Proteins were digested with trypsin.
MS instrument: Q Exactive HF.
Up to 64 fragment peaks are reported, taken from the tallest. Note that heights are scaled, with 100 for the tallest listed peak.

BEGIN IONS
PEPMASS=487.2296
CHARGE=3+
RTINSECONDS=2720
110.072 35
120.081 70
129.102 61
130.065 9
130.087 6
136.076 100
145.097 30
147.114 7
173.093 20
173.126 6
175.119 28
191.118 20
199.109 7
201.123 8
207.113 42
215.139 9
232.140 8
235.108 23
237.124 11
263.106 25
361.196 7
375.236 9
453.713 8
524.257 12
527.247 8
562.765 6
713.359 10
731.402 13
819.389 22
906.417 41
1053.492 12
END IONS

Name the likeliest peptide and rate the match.
ATYAFSGTHYWR 99%

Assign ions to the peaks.
- y1+ +R, 175.119
- y2+ +W, 361.196
- y3+ +Y, 524.257
- y6+ +GTH, 819.389
- y7+ +S, 906.417
- y7++, 453.713
- y8+ +F, 1053.492
- y8++, 527.247
- y9++ +A, 562.765
- b2+ +AT, 173.093
- a2+, 145.097
- internal-YA-CO, 207.113
- internal-YA, 235.108
- Imm-H, 110.072
- Imm-F, 120.081
- Imm-Y, 136.076

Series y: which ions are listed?
y1, y2, y3, y6, y7, y8 and y9.

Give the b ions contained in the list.
b2.